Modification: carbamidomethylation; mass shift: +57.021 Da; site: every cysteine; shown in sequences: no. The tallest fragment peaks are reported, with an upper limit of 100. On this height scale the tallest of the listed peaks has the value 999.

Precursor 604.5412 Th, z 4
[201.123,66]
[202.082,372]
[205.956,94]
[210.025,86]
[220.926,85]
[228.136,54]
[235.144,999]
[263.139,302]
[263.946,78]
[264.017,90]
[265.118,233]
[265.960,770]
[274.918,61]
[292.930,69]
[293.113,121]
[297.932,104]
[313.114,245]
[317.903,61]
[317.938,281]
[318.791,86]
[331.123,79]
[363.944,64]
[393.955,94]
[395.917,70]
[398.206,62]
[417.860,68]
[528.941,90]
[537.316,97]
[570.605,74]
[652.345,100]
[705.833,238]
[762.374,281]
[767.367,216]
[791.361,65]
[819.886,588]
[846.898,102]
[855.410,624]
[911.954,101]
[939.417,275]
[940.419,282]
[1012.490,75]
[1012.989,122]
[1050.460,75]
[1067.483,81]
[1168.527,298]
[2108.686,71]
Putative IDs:
* VYESNLADLNKTQGDDDAYRK	99%
Mods: none
Chemical formula: C102H159N29O39
Calculated mass: 2414.1350 Da
Matched intensity: 71%
Bonds covered: 13 of 20
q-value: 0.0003
Precursor neutral mass: 2414.136 Da
Residues the ladder does not order: V1-Y2, S4-N5, N10-K11, G14-D15, A18-K21
Interpreted peaks: y4 537.316; y5 +D 652.345; y6 +D 767.367; y8 +GD 939.417; y9 +Q 1067.483; y10 +T 1168.527; y12²⁺ +NK 705.833; y13²⁺ +L 762.374; y14²⁺ +D 819.886; y15²⁺ +A 855.410; y15³⁺ 570.605; y16²⁺ +L 911.954; y18²⁺ +SN 1012.490; b2 +VY 263.139; y9-NH3 1050.460; y15-NH3²⁺ 846.898; a2 235.144; SN internal 202.082; NL internal 228.136; YE-CO internal 265.118; YE internal 293.113; ESN-H2O internal 313.114; ESN internal 331.123; y8 iso1 940.419; y18²⁺ iso1 1012.989

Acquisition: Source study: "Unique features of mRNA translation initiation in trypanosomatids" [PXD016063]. The study's record names Leishmania tarentolae and Trypanosoma cruzi strain CL Brener. The digest was prepared with trypsin. Source instrument: Q Exactive.